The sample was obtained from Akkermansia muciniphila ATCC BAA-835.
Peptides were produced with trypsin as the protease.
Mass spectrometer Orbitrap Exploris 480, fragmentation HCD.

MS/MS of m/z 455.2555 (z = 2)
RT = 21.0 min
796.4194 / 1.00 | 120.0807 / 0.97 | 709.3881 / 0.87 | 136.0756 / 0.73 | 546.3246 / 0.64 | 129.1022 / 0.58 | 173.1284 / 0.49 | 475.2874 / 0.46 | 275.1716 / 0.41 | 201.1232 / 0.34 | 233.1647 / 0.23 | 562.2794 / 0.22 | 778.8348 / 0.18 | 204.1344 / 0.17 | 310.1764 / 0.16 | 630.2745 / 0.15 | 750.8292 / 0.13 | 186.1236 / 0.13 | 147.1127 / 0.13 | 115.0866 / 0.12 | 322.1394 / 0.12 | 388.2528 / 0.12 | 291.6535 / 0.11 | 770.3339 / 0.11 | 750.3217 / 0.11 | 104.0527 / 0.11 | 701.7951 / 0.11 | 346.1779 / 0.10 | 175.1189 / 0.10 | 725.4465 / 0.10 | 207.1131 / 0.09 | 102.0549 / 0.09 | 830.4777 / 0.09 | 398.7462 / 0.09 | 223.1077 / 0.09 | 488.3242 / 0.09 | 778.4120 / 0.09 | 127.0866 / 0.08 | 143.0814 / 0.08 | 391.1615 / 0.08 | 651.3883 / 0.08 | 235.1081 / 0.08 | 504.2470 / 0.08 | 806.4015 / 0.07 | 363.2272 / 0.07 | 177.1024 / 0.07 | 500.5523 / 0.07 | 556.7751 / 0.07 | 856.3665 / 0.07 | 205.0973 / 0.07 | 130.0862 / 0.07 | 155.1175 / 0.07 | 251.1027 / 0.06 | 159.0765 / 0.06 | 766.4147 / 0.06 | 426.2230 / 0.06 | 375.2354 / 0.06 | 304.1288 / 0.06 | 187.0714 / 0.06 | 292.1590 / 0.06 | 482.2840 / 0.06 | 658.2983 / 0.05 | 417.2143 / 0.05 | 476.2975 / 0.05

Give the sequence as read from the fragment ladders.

Given a precursor m/z of 455.2555 and a charge of 2+, the neutral mass equals 908.496 Da.

The y-ion series, read from the C-terminus, with a start of 19.018 (water plus a proton):
y1 147.1127: +128.0949 = K
y2 204.1344: +57.0217 = G
y3 275.1716: +71.0372 = A
y4 388.2528: +113.0812 = L/I
y5 475.2874: +87.0346 = S
y6 546.3246: +71.0372 = A
y7 709.3881: +163.0635 = Y
y8 796.4194: +87.0313 = S
Whole peptide (MH+) minus the last y ion: 113.08 = L/I

LSYASIAGK matches; calculated mass 908.497 Da. These steps cannot tell L from I.

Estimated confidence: high
Peak assignments: y8 796.4194; y7 709.3881; Imm-Y 136.0756; y6 546.3246; y1-H2O 129.1022; a2 173.1284; y5 475.2874; y3 275.1716; b2 201.1232; y2 204.1344; y2-H2O 186.1236; y1 147.1127; int. SYA 322.1394; y4 388.2528; b3-H2O 346.1779; int. YA-CO 207.1131; int. SY-CO 223.1077; y8-H2O 778.4120; int. YA 235.1081; b5-H2O 504.2470; y1-NH3 130.0862; int. SY 251.1027; int. AS 159.0765; int. SYA-H2O 304.1288; b4-H2O 417.2143